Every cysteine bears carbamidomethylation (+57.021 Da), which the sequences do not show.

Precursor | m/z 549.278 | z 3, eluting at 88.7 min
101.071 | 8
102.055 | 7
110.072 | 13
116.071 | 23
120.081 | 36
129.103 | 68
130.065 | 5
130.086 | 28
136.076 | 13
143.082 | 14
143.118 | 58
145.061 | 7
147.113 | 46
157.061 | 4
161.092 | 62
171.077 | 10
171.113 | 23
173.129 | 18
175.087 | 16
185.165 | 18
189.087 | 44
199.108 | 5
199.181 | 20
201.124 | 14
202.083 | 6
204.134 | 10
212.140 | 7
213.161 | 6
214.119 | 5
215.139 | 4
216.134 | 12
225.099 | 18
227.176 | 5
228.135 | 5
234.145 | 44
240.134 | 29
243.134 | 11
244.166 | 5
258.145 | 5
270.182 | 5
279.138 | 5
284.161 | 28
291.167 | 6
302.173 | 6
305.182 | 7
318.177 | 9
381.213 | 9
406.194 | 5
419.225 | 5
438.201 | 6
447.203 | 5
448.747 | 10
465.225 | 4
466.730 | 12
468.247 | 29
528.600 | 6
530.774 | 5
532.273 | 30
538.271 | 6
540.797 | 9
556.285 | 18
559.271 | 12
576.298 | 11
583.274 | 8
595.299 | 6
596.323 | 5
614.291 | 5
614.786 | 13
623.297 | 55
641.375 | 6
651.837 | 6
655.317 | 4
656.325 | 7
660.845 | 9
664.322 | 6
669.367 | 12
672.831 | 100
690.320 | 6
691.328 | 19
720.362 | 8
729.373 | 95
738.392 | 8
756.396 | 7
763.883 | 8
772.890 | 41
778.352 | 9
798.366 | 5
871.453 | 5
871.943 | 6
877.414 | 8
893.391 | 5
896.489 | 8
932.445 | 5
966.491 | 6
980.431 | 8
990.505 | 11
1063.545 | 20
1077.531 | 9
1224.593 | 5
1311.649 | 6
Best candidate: TSLVQRYSQDSFSK
How sure: 99%
Chemical formula: C71H112N20O25; Bond coverage: 11 of 13; Source protein: Ras-related protein Rab-7L1 (RAB29, O14966); Residues: 21-34; Taxon: Homo sapiens; Observed mass: 1644.812 Da
Ions assigned:
y11++ 672.831
y12++ 729.373
y1-H2O+ 129.103
a2+ 161.092
y10++ 623.297
y1+ 147.113
b2+ 189.087
y2+ 234.145
y13++ 772.890
imm. F 120.081
y4+ 468.247
y1-NH3+ 130.086
b3-H2O+ 284.161
b9+ 1063.545
int(LV-CO) 185.165
int(SL-CO) 173.129
int(SL) 201.124
y10-NH3++ 614.786
imm. Y 136.076
y2-H2O+ 216.134
y9++ 559.271
b2-H2O+ 171.077
y3+ 381.213
y13-H2O++ 763.883
imm. Q 101.071
y12-H2O++ 720.362
y5+ 583.274
int(LV) 213.161
b3+ 302.173
y11-NH3++ 664.322
int(VQ) 228.135
y7+ 798.366
y10-H2O++ 614.291

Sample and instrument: The biological source of the sample is Homo sapiens. The sample: method: Q Exactive, LC-MS/MS. Cleaved with trypsin. Fragmentation mode: HCD.